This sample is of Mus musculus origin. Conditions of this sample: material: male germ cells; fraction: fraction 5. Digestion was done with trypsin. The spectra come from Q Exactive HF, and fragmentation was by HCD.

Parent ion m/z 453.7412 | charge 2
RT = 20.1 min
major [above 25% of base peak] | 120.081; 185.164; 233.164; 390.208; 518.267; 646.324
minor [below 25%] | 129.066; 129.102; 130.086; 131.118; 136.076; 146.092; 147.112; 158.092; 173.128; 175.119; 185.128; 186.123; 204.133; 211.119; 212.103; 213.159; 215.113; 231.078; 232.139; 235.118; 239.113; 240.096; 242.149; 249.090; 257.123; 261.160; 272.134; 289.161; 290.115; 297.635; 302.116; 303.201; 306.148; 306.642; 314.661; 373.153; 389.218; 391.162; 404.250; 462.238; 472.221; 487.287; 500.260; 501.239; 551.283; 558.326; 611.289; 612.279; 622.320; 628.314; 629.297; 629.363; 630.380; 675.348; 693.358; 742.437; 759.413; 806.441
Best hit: FLQQTGGR
How sure: 99%
PTMs: none | Monoisotopic mass: 905.4719 Da | Intensity explained: 58% | Bonds covered: 7 of 7 | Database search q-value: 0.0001 | From protein: Coiled-coil domain-containing protein 112 (Ccdc112, A0AUP1) | Position in protein: 156-163 | Measured neutral mass: 905.468 Da | Order not shown by the fragments: none
Annotated peaks: 120.081 -> F immonium; 158.092 -> y1-NH3+; 175.119 -> y1+; 215.113 -> y2-NH3+; 232.139 -> y2+; 233.164 -> a2+; 242.149 -> int(LQ); 257.123 -> int(QQ); 261.160 -> b2+; 272.134 -> y3-NH3+; 289.161 -> y3+; 314.661 -> y6-H2O++; 389.218 -> b3+; 390.208 -> y4+; 501.239 -> y5-NH3+; 518.267 -> y5+; 628.314 -> y6-H2O+; 629.297 -> y6-NH3+; 646.324 -> y6+; 675.348 -> b6+; 759.413 -> y7+